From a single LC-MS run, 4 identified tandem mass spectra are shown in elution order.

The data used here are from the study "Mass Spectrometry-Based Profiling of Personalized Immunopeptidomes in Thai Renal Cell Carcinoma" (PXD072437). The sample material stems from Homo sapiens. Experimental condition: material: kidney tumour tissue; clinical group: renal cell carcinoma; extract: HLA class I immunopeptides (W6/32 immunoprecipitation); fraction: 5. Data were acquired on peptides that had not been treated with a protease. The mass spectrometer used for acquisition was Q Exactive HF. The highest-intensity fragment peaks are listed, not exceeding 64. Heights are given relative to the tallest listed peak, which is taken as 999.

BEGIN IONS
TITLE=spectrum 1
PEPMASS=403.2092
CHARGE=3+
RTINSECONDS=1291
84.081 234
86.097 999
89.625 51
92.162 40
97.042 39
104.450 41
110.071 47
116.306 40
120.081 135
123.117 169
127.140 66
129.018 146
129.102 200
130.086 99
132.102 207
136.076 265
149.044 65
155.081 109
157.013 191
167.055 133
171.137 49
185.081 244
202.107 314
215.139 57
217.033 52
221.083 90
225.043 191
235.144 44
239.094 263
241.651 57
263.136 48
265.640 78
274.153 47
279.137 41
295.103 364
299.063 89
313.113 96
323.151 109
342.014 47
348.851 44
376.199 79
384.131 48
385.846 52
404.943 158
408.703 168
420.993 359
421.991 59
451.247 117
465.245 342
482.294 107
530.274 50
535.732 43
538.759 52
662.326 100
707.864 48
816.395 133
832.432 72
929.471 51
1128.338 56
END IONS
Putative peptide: KRFDDPGLM(ox)L [near certain, 99%]
Ion assignments: [(84.081, "imm. K-NH3"), (86.097, "imm. L/I"), (120.081, "imm. F"), (132.102, "y1"), (215.139, "y2-CH4SO"), (265.640, "b4-NH3²⁺"), (274.153, "b4²⁺"), (279.137, "y2"), (323.151, "b5-NH3²⁺"), (408.703, "b7²⁺"), (465.245, "b8²⁺"), (482.294, "y5-CH4SO"), (530.274, "b4-NH3"), (538.759, "b9²⁺"), (662.326, "b5"), (816.395, "b7"), (929.471, "b8")]

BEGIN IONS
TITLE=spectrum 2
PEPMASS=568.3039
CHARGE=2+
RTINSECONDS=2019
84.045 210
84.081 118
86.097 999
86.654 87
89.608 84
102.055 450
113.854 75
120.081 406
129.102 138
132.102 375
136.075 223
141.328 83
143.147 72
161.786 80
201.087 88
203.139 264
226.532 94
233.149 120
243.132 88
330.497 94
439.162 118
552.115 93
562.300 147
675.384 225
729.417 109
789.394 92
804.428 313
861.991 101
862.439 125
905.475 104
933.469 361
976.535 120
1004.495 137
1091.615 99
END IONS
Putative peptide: RELYLEEAL [very likely, 95%]
Ion assignments: [(84.045, "imm. E-H2O"), (86.097, "imm. L/I"), (102.055, "imm. E"), (132.102, "y1"), (136.075, "imm. Y"), (201.087, "internal-EA"), (203.139, "y2"), (562.300, "b4"), (675.384, "b5"), (804.428, "b6"), (905.475, "a7"), (933.469, "b7")]

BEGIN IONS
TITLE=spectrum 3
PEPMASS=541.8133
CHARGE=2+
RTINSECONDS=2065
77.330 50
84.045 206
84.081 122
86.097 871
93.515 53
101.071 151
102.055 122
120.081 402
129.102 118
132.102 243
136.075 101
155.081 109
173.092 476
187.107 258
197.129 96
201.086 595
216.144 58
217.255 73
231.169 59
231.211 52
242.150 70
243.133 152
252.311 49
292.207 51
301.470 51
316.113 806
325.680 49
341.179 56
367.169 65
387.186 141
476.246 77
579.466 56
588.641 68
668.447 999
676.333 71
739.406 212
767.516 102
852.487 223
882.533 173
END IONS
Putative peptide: AEDVPVRIAL [very likely, 90%]
Ion assignments: [(84.045, "imm. E-H2O"), (86.097, "imm. L/I"), (102.055, "imm. E"), (132.102, "y1"), (173.092, "a2"), (197.129, "internal-VP"), (201.086, "b2"), (316.113, "b3"), (668.447, "y6"), (767.516, "y7"), (882.533, "y8")]

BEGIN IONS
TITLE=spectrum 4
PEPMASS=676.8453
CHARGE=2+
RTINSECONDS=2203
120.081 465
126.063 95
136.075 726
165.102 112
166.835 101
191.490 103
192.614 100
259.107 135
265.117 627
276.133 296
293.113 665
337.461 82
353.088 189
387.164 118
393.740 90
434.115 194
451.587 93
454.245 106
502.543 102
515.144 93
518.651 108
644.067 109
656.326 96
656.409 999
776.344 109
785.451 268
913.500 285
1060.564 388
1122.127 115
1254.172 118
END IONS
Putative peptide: YEFQEPARSLL [very likely, 90%]
Ion assignments: [(120.081, "imm. F"), (136.075, "imm. Y"), (265.117, "a2"), (276.133, "internal-FQ"), (293.113, "b2"), (656.409, "y6"), (785.451, "y7"), (913.500, "y8"), (1060.564, "y9")]